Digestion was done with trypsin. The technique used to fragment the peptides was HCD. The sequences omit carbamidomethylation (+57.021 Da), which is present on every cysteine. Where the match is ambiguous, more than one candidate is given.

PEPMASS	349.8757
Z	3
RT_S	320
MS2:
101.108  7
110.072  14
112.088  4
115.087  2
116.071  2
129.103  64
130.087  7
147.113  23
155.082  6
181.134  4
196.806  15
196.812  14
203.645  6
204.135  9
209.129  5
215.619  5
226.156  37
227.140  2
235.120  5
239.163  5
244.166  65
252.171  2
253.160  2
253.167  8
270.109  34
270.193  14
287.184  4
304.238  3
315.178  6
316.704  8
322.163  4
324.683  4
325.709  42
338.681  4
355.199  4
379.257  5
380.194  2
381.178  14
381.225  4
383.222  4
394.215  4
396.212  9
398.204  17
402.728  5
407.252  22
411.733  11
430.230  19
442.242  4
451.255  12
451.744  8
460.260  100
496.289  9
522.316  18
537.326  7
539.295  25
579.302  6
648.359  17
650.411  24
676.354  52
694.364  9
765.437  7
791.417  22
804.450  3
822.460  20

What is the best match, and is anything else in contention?
1. KPGDIRHPK (99%)

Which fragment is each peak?
147.11 y1 +K; 244.17 y2 +P; 381.23 y3 +H; 537.33 y4 +R; 650.41 y5 +I; 325.71 y5(2+); 765.44 y6 +D; 383.22 y6(2+); 822.46 y7 +G; 411.73 y7(2+); 460.26 y8(2+) +P; 226.16 b2 +KP; 398.20 b4 +GD; 804.45 b7 +IRH; 402.73 b7(2+); 451.26 b8(2+) +P; 129.10 y1-H2O; 130.09 y1-NH3; 227.14 y2-NH3; 451.74 y8-NH3(2+); 209.13 b2-NH3; 380.19 b4-H2O; 381.18 b4-NH3; 394.22 b7-NH3(2+); 101.11 a1; 155.08 PG internal; 235.12 HP internal; 270.11 PGD internal; 270.19 IR internal; 407.25 IRH internal; 442.24 GDIR internal; 539.30 PGDIR internal; 676.35 PGDIRH internal; 110.07 imm. H; 112.09 imm. R-NH3

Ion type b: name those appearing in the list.
b2, b4, b7 and b8.